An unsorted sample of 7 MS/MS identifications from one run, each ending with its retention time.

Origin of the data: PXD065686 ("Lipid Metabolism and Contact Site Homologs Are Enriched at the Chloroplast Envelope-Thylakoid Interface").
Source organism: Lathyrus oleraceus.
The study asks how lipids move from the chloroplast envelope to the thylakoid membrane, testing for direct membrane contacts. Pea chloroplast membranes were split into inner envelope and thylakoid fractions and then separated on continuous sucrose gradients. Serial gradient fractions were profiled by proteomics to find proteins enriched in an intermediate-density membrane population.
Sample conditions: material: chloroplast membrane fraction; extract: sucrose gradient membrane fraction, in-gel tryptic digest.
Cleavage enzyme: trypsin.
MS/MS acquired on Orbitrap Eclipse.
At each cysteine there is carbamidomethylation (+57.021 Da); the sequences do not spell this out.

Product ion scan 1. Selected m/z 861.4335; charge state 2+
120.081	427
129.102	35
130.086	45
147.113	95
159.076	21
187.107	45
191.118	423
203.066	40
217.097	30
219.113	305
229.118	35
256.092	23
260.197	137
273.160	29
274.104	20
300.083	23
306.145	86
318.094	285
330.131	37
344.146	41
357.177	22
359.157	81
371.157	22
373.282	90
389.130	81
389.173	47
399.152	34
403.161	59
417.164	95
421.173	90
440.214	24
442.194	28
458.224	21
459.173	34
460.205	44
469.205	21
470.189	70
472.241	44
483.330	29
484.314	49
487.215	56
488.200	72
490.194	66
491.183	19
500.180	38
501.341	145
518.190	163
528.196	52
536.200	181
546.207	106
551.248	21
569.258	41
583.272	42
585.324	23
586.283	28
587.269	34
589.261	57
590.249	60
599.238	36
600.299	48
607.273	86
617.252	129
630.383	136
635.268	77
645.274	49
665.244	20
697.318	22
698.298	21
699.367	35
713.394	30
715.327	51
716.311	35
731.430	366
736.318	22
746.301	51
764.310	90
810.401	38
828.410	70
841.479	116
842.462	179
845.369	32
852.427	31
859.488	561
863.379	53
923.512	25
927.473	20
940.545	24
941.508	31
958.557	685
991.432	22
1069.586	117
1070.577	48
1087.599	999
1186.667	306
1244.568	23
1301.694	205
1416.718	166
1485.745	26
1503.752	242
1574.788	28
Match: FASDDVEVQTEQILK
Conf.: 99%
Explained peaks: y1+ (147.113); y2+ (260.197); y3+ (373.282); y4+ (501.341); y5+ (630.383); y6+ (731.430); y7+ (859.488); y8+ (958.557); y9+ (1087.599); y10+ (1186.667); y11+ (1301.694); y12+ (1416.718); y13+ (1503.752); y14+ (1574.788); b2+ (219.113); b3+ (306.145); b4+ (421.173); b5+ (536.200); b6+ (635.268); b7+ (764.310); b8+ (863.379); b9+ (991.432); y1-H2O+ (129.102); y1-NH3+ (130.086); y4-H2O+ (483.330); y4-NH3+ (484.314); y7-H2O+ (841.479); y7-NH3+ (842.462); y8-H2O+ (940.545); y9-H2O+ (1069.586); y9-NH3+ (1070.577); y10-NH3++ (585.324); y13-H2O+ (1485.745); b4-H2O+ (403.161); b5-H2O+ (518.190); b6-H2O+ (617.252); b7-H2O+ (746.301); b8-H2O+ (845.369); a2+ (191.118); a6+ (607.273); a7+ (736.318); parent-H2O++ (852.427); internal-AS (159.076); internal-SD (203.066); internal-VE (229.118); internal-ASD-H2O (256.092); internal-ASD (274.104); internal-SDD-H2O (300.083); internal-SDD (318.094); internal-DDV (330.131); internal-DVE (344.146); internal-EVQ (357.177); internal-QTE (359.157); internal-ASDD (389.130); internal-SDDV (417.164); internal-EVQT (458.224); internal-DDVE (459.173); internal-TEQI (472.241); internal-QTEQ (487.215); imm. F (120.081)
Retention time: 75.4 min

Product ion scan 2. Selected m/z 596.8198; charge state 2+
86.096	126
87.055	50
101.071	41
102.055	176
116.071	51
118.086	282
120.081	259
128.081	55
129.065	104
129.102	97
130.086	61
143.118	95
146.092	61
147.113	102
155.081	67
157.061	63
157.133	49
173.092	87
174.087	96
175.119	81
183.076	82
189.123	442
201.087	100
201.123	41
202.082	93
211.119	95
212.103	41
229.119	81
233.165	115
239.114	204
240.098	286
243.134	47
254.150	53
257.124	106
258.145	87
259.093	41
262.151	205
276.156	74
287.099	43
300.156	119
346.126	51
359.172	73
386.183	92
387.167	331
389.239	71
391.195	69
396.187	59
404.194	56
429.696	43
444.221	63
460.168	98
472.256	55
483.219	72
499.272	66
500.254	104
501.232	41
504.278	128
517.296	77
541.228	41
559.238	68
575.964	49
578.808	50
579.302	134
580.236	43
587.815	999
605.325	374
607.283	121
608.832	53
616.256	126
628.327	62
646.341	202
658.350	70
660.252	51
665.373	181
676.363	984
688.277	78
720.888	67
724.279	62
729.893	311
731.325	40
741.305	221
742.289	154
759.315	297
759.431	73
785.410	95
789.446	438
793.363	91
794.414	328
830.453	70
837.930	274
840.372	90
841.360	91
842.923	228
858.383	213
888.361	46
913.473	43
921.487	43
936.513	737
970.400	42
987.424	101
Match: QQFIATLESR
Conf.: 99%
Explained peaks: y1+ (175.119); y2+ (262.151); y3+ (391.195); y4+ (504.278); y5+ (605.325); y6+ (676.363); y7+ (789.446); y8+ (936.513); b2+ (257.124); b3+ (404.194); y6-H2O+ (658.350); b2-H2O+ (239.114); b2-NH3+ (240.098); b3-H2O+ (386.183); b3-NH3+ (387.167); b4-H2O+ (499.272); b4-NH3+ (500.254); b8-H2O+ (913.473); a1+ (101.071); parent-H2O++ (587.815); internal-AT-H2O (155.081); internal-AT (173.092); internal-LE (243.134); imm. L/I (86.096); imm. E (102.055); imm. F (120.081)
Likely interfering peptide: NSEELRETAIEQLEK (3+), giving y1+ (147.113); b2+ (202.082); y2+ (276.156); y3+ (389.239); b4+ (460.168); y4+ (517.296); y5+ (646.341)
Retention time: 56.2 min

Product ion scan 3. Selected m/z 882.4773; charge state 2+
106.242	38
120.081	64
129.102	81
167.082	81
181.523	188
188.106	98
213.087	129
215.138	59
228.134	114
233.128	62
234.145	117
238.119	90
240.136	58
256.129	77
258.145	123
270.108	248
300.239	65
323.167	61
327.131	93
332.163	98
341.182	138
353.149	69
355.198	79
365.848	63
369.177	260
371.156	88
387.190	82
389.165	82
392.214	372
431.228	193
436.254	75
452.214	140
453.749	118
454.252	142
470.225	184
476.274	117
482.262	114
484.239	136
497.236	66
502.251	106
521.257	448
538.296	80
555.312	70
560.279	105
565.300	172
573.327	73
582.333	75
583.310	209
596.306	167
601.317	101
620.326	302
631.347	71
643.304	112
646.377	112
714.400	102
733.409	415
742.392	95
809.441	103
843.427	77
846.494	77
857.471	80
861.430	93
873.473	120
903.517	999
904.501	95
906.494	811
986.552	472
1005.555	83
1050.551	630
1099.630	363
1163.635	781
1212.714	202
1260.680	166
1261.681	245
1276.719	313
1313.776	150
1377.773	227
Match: VGTETLLM[Oxidation]GILVEGTSK
Conf.: 99%
Explained peaks: y2+ (234.145); y4+ (392.214); y5+ (521.257); y6+ (620.326); y7+ (733.409); y8+ (846.494); y9+ (903.517); y10+ (1050.551); y11+ (1163.635); y12+ (1276.719); y13+ (1377.773); b3+ (258.145); b4+ (387.190); b6+ (601.317); b7+ (714.400); y10-CH4SO+ (986.552); y11-CH4SO+ (1099.630); y12-CH4SO+ (1212.714); y13-CH4SO+ (1313.776); b3-H2O+ (240.136); b4-H2O+ (369.177); b5-H2O+ (470.225); b6-H2O+ (583.310); b8-H2O+ (843.427); a2+ (129.102); a6+ (573.327); parent-H2O++ (873.473); internal-TL (215.138); internal-GTET (389.165)
Retention time: 93.3 min

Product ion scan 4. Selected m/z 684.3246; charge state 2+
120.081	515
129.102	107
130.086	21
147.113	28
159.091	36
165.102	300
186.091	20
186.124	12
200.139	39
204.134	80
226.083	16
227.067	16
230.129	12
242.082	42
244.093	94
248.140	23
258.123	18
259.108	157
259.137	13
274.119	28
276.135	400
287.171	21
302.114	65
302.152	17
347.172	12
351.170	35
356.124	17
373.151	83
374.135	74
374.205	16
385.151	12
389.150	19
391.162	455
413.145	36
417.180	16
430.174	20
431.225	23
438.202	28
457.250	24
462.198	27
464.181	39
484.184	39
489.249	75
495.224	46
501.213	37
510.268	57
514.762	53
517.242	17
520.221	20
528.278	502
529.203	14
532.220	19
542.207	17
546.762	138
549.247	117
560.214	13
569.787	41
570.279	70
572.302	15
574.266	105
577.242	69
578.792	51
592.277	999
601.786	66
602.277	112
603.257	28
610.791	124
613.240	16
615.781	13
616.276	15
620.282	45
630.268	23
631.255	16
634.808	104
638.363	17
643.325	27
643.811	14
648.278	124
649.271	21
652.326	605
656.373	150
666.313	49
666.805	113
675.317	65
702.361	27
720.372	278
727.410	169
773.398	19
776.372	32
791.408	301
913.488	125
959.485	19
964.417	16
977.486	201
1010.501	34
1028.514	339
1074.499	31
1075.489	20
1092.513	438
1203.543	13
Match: FQDWAKPGSM[Oxidation]GK
Conf.: 99%
Explained peaks: y1+ (147.113); y2+ (204.134); y3+ (351.170); y4+ (438.202); y5+ (495.224); y6+ (592.277); y7+ (720.372); y8+ (791.408); y9+ (977.486); y9++ (489.249); y10+ (1092.513); y10++ (546.762); y11++ (610.791); b2+ (276.135); b3+ (391.162); b4+ (577.242); b5+ (648.278); b6+ (776.372); y1-H2O+ (129.102); y1-NH3+ (130.086); y2-H2O+ (186.124); y3-CH4SO+ (287.171); y4-CH4SO+ (374.205); y5-CH4SO+ (431.225); y6-CH4SO+ (528.278); y6-H2O+ (574.266); y7-CH4SO+ (656.373); y7-H2O+ (702.361); y8-CH4SO+ (727.410); y8-H2O+ (773.398); y9-CH4SO+ (913.488); y9-H2O+ (959.485); y9-CH4SO++ (457.250); y10-CH4SO+ (1028.514); y10-H2O+ (1074.499); y10-NH3+ (1075.489); y10-CH4SO++ (514.762); y11-CH4SO++ (578.792); y11-H2O++ (601.786); b2-H2O+ (258.123); b2-NH3+ (259.108); b3-H2O+ (373.151); b3-NH3+ (374.135); b4-NH3+ (560.214); b5-H2O+ (630.268); b5-NH3+ (631.255); a2+ (248.140); a4+ (549.247); a5+ (620.282); parent-CH4SO++ (652.326); parent-H2O++ (675.317); internal-AK (200.139); internal-QD (244.093); internal-DW-CO (274.119); internal-DW (302.114); internal-PGSM[Oxidation] (389.150); internal-QDW (430.174); internal-QDWA (501.213); imm. F (120.081); imm. W (159.091)
Retention time: 24.3 min

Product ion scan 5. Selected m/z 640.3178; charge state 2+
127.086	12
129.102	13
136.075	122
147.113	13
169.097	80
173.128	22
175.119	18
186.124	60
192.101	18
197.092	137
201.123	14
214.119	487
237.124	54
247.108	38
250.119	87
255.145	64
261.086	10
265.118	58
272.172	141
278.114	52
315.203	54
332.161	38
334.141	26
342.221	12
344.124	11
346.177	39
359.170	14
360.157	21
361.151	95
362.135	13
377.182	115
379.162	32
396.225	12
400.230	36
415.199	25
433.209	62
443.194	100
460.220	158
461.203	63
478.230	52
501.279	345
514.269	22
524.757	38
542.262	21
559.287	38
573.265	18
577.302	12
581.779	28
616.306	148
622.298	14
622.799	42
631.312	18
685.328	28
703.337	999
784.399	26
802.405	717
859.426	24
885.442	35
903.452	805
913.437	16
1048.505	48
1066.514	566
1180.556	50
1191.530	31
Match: VNYTVSDTQPR
Conf.: 99%
Explained peaks: y1+ (175.119); y2+ (272.172); y3+ (400.230); y4+ (501.279); y5+ (616.306); y6+ (703.337); y7+ (802.405); y8+ (903.452); y9+ (1066.514); y10+ (1180.556); b2+ (214.119); b3+ (377.182); b4+ (478.230); b5+ (577.302); y2-NH3+ (255.145); y6-H2O+ (685.328); y7-H2O+ (784.399); y8-H2O+ (885.442); y9-H2O+ (1048.505); y9-H2O++ (524.757); y10-H2O++ (581.779); b2-NH3+ (197.092); b3-H2O+ (359.170); b3-NH3+ (360.157); b4-H2O+ (460.220); b4-NH3+ (461.203); b5-H2O+ (559.287); a2+ (186.124); parent-H2O++ (631.312); internal-TV-CO (173.128); internal-TV (201.123); internal-YT-CO (237.124); internal-YT-H2O (247.108); internal-NY-CO (250.119); internal-YT (265.118); internal-NY (278.114); internal-NYT-H2O (361.151); internal-NYT (379.162); imm. Y (136.075)
Retention time: 26.6 min

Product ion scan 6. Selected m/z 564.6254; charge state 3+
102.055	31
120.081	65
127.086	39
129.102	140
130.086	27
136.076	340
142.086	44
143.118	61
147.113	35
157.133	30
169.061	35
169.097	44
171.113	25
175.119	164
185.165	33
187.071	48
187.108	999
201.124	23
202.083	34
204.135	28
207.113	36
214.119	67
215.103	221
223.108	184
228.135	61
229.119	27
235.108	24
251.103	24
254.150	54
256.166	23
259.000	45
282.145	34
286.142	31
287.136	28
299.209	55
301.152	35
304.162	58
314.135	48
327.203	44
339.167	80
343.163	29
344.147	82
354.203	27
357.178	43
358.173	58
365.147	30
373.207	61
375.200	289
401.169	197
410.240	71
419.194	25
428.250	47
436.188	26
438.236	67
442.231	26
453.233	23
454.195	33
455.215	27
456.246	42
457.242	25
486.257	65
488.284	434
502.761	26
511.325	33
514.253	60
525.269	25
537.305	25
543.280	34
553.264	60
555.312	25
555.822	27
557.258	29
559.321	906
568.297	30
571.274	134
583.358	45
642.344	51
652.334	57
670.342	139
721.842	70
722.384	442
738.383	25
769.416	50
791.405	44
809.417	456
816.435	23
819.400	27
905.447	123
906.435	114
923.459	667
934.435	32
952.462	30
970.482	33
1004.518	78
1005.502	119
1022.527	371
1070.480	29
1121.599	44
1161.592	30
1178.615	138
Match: DVEGIGVVNSYALAER
Conf.: 99%
Explained peaks: y1+ (175.119); y2+ (304.162); y3+ (375.200); y4+ (488.284); y5+ (559.321); y6+ (722.384); y7+ (809.417); y8+ (923.459); y9+ (1022.527); y10+ (1121.599); y11+ (1178.615); b2+ (215.103); b3+ (344.147); b4+ (401.169); b5+ (514.253); b6+ (571.274); b7+ (670.342); b8+ (769.416); b10+ (970.482); y2-NH3+ (287.136); y3-NH3+ (358.173); y7-H2O+ (791.405); y8-H2O+ (905.447); y8-NH3+ (906.435); y8-H2O++ (453.233); y9-H2O+ (1004.518); y9-NH3+ (1005.502); y9-H2O++ (502.761); y11-NH3+ (1161.592); b6-H2O+ (553.264); b7-H2O+ (652.334); a2+ (187.108); a5+ (486.257); a6+ (543.280); a7+ (642.344); internal-GI-CO (143.118); internal-EG-H2O (169.061); internal-GI (171.113); internal-EG (187.071); internal-VE-CO (201.124); internal-NS (202.083); internal-YA-CO (207.113); internal-VN (214.119); internal-SY-CO (223.108); internal-GIG (228.135); internal-VE (229.119); internal-YA (235.108); internal-SY (251.103); internal-GVV (256.166); internal-VEG (286.142); internal-VNS (301.152); internal-GIGV (327.203); internal-EGIG (357.178); internal-NSY (365.147); imm. E (102.055); imm. Y (136.076)
Retention time: 79.6 min

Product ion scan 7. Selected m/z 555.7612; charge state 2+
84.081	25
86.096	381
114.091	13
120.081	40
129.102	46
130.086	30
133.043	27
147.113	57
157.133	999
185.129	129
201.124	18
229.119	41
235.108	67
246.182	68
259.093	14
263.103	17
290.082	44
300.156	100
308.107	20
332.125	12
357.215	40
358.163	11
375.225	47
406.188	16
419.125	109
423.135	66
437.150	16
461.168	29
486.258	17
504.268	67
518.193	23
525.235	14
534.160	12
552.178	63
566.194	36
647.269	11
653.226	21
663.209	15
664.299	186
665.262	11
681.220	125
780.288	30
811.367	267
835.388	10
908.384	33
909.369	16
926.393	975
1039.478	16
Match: AIDFCEEVK
Conf.: 99%
Explained peaks: y1+ (147.113); y2+ (246.182); y3+ (375.225); y4+ (504.268); y5+ (664.299); y6+ (811.367); y6++ (406.188); y7+ (926.393); y8+ (1039.478); b2+ (185.129); b3+ (300.156); y1-H2O+ (129.102); y1-NH3+ (130.086); y3-H2O+ (357.215); y4-H2O+ (486.258); y5-NH3+ (647.269); y7-H2O+ (908.384); y7-NH3+ (909.369); a2+ (157.133); internal-ID-CO (201.124); internal-ID (229.119); internal-DF-CO (235.108); internal-EE (259.093); internal-DF (263.103); internal-CE (290.082); internal-FC (308.107); internal-EEV (358.163); internal-CEE (419.125); internal-DFC (423.135); internal-FCE (437.150); internal-CEEV (518.193); internal-DFCE (552.178); internal-FCEE (566.194); imm. K-NH3 (84.081); imm. L/I (86.096); imm. F (120.081); imm. C(cam) (133.043)
Retention time: 49.7 min